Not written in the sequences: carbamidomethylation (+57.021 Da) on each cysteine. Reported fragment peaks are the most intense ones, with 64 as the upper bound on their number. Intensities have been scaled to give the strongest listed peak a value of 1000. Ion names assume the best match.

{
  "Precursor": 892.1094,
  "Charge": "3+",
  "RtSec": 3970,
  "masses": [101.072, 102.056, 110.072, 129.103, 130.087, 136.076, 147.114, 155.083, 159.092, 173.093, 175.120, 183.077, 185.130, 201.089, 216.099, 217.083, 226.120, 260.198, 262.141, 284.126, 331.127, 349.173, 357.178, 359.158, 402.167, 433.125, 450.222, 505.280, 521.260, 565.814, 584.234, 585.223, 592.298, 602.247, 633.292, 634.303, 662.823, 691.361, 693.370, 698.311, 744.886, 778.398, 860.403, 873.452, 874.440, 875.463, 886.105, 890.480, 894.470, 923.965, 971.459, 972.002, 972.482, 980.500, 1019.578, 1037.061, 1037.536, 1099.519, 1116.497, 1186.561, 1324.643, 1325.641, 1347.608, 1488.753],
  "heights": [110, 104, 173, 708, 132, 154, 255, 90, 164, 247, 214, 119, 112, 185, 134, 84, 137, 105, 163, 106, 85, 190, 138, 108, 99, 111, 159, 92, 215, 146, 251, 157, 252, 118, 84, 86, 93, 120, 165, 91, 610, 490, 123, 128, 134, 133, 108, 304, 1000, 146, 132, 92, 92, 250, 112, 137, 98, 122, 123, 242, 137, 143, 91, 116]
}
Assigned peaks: y1 +K = 147.114 | y2 +D = 262.141 | y3 +S = 349.173 | y4 +T = 450.222 | y5 +A = 521.260 | y6 +A = 592.298 | y7 +V = 691.361 | y8 +S = 778.398 | y10 +KL = 1019.578 | y14 = 1488.753 | y14++ = 744.886 | y17++ +KDD = 923.965 | y18++ +L = 980.500 | b2 +EA = 201.089 | b6 = 602.247 | b11 = 1186.561 | y1-H2O = 129.103 | y1-NH3 = 130.087 | y11-NH3++ = 565.814 | b2-H2O = 183.077 | b3-H2O = 284.126 | b6-H2O = 584.234 | b6-NH3 = 585.223 | b7-NH3 = 698.311 | a1 = 102.056 | a2 = 173.093 | precursor-H2O+++ = 886.105 | AI internal = 185.130 | TD internal = 217.083 | TDN internal = 331.127 | KDD internal = 359.158 | ATDN internal = 402.167 | immonium Q = 101.072
Assignment: EATDNAILKDDPEDQKLSVAATSDK [0.99]
Mass error: +3.1 ppm
Share of listed intensity explained: 56%
Observed mass: 2673.306 Da

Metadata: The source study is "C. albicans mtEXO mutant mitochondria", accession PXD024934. Species sampled: Candida albicans. Experimental condition: material: isolated mitochondria; extract: FASP trypsin digest. The proteins underwent trypsin digestion. MS2 spectra: HCD, acquired on LTQ Orbitrap Elite.